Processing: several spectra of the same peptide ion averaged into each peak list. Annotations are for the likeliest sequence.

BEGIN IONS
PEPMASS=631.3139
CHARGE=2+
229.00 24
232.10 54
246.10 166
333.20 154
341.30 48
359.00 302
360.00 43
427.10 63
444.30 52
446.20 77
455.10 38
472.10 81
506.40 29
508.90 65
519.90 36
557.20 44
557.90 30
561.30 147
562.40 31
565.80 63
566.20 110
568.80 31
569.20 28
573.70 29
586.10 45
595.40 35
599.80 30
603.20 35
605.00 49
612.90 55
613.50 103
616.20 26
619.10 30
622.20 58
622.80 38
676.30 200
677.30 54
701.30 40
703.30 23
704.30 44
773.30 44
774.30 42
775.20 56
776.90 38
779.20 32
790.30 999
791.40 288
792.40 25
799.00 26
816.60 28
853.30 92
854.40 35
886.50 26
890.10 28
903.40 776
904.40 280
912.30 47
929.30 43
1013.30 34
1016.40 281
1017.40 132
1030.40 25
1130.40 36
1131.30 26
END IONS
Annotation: 232.10 [y2 +GR] | 333.20 [y3 +T] | 446.20 [y4 +I] | 561.30 [y5 +D] | 676.30 [y6 +D] | 790.30 [y7 +N] | 903.40 [y8 +I] | 1016.40 [y9 +I] | 566.20 [y10 2+ +N] | 246.10 [b2 +MN] | 359.00 [b3 +I] | 472.10 [b4 +I] | 701.30 [b6 +ND] | 929.30 [b8 +DI] | 1030.40 [b9 +T] | 773.30 [y7-NH3] | 229.00 [b2-NH3] | 455.10 [b4-NH3] | 569.20 [b5-NH3] | 912.30 [b8-NH3] | 444.30 [a4] | 360.00 [b3 iso1] | 562.40 [y5 iso1] | 677.30 [y6 iso1] | 791.40 [y7 iso1] | 904.40 [y8 iso1] | 1017.40 [y9 iso1]
Putative peptide: MNIINDDITGR, probability 99%
Mods: none; Calculated monoisotopic mass: 1260.6132 Da; Share of listed intensity explained: 75%; Order taken from the database: G10-R11

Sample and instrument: Sample origin: Escherichia coli. The fragmentation method was CID. Fragments were measured at unit resolution, so match them within 0.5 m/z.